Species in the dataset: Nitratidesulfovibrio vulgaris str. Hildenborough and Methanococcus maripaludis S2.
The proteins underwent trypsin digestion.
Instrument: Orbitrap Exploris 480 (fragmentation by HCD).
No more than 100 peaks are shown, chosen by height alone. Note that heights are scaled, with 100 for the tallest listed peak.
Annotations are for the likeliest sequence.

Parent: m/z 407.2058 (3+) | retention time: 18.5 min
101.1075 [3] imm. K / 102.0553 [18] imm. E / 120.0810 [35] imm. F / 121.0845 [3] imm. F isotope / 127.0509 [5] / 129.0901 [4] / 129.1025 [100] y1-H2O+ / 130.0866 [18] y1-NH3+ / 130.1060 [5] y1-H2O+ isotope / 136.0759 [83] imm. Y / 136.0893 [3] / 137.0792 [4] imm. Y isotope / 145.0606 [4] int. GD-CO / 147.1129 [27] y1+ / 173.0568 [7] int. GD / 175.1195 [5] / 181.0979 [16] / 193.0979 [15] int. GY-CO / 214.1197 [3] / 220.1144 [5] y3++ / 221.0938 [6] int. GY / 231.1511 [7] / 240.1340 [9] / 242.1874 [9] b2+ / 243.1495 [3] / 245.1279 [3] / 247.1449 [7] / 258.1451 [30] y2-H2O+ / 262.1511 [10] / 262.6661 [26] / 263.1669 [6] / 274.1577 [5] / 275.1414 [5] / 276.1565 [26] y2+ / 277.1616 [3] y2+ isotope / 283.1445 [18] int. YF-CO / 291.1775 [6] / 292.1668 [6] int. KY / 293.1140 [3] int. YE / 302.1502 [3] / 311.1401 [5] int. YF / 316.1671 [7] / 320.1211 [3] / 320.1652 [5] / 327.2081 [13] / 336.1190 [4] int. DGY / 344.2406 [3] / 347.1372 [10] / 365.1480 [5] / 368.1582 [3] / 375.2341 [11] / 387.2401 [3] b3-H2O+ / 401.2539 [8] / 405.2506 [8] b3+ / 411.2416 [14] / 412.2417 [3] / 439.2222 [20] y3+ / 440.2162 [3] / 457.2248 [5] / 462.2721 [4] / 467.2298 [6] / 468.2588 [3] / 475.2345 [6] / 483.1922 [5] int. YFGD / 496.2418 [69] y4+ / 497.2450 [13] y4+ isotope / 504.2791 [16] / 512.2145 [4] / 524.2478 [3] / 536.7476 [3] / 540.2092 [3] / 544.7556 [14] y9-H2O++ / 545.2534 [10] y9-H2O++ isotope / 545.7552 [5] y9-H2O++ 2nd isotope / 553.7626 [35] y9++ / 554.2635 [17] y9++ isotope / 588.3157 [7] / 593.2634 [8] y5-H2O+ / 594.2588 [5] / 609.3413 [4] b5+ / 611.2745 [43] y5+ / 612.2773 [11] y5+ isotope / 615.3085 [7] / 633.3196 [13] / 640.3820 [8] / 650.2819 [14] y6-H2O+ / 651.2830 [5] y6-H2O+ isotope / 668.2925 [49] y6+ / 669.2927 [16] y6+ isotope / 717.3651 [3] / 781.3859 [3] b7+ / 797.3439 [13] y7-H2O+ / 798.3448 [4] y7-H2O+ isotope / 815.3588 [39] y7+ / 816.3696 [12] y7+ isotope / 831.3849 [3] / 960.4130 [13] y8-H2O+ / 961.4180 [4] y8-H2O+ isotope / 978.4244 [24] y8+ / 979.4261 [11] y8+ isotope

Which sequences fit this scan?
{"LKYFGDGYEK": "high"}
Likely co-fragmented peptide: KNMTLEELSR/3 at m/z 407.55, with y1+ 175.1195, y2+ 262.1511, y3+ 375.2341, b4+ 475.2345, y4+ 504.2791, b5+ 588.3157, y5+ 633.3196, b6+ 717.3651